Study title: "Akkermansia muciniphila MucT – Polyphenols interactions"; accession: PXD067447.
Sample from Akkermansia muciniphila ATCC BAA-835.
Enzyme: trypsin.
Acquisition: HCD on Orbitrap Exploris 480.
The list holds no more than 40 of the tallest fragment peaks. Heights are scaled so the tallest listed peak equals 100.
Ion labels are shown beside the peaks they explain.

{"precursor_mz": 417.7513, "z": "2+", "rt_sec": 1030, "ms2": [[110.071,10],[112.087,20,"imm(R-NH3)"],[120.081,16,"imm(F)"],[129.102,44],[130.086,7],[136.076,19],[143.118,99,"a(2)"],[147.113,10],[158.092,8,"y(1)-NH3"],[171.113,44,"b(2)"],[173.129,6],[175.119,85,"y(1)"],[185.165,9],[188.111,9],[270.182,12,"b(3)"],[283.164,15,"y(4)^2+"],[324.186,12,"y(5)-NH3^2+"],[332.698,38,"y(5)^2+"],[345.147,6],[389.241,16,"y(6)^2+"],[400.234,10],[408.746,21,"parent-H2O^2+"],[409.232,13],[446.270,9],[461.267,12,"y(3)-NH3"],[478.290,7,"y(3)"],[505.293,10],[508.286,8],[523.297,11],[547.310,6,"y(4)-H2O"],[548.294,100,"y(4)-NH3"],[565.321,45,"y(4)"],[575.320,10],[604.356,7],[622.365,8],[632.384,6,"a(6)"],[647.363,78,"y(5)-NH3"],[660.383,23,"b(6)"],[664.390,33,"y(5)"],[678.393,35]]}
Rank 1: GLVSFRR
Match probability: 0.98
Molecular formula: C37H63N13O9
Theoretical neutral mass: 833.4872 Da
Share of listed intensity explained: 74%
From protein: GTPase Obg (obg, B2UQ30)
Position in protein: 18-24
Organism: Akkermansia muciniphila
Observed mass: 833.488 Da
Residues the ladder does not order: F5-R6